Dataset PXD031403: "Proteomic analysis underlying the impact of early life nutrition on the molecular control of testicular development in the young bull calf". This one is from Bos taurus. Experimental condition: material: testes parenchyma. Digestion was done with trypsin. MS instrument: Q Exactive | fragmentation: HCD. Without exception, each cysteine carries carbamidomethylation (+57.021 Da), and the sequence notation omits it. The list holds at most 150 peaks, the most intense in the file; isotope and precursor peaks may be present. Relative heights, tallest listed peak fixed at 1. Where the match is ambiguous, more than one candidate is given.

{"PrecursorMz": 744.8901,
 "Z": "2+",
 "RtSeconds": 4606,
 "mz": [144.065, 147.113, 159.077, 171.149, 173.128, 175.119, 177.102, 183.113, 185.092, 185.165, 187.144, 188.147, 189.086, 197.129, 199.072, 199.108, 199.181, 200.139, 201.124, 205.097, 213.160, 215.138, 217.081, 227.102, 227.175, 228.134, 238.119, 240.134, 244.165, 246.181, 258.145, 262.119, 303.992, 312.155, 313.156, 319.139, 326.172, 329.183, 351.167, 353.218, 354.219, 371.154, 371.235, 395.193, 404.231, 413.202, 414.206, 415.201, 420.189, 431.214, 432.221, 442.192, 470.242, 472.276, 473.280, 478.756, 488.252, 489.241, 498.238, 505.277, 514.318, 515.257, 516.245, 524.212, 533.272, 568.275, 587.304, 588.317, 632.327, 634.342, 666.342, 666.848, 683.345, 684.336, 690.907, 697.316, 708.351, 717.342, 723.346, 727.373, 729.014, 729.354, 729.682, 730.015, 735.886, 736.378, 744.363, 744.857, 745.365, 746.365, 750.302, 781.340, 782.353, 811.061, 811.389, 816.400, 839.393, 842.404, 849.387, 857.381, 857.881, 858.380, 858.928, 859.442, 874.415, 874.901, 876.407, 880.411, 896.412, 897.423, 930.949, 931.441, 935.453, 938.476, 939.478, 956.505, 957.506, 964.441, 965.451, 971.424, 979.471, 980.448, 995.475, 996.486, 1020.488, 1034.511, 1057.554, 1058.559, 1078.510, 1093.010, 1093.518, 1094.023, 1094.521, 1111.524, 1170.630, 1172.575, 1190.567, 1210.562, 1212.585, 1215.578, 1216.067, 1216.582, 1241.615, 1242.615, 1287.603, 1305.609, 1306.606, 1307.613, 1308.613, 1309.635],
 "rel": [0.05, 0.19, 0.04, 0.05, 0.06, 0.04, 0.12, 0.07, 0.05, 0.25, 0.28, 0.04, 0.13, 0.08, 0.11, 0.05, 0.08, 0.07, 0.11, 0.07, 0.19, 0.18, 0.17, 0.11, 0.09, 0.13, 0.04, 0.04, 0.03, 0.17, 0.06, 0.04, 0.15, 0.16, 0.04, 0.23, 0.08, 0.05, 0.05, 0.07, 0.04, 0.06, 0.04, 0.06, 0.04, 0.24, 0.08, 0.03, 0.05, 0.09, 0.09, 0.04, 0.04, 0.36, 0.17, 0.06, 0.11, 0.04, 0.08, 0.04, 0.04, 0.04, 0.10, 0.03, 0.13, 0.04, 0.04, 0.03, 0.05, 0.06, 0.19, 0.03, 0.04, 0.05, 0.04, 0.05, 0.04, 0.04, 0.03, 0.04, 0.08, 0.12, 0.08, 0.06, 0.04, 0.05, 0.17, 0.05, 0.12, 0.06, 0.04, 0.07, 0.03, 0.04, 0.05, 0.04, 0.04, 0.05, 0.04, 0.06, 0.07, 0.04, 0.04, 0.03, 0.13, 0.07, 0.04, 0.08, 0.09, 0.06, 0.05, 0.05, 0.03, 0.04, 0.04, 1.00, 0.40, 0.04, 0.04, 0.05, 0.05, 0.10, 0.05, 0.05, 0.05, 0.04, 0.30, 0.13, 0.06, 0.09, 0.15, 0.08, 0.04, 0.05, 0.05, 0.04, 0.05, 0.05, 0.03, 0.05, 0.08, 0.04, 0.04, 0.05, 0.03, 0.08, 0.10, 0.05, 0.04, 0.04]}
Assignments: 147.113 [y1], 632.327 [y5], 956.505 [y8], 478.756 [y8(2+)], 1057.554 [y9], 1170.630 [y10], 205.097 [b2], 319.139 [b3], 432.221 [b4], 533.272 [b5], 939.478 [y8-17], 470.242 [y8-17(2+)], 415.201 [b4-17], 515.257 [b5-18], 516.245 [b5-17], 177.102 [a2], 404.231 [a4], 505.277 [a5], 735.886 [p-18(2+)], 736.378 [p-17(2+)], 329.183 [internal NLT], 568.275 [internal PLNQD], 697.316 [internal PLNQDE], 957.506 [y8 iso1], 1058.559 [y9 iso1]
Call: GFNLTPLNQDELK
Confidence: 99%
Elemental formula: C66H105N17O22; Precursor mass error: +2.4 ppm; Share of listed intensity explained: 27%; Bonds covered: 6 of 12; Species: Bos taurus; Neutral mass: 1487.766 Da; Residues whose order the peaks leave open: G1-F2, P6-N8, Q9-L12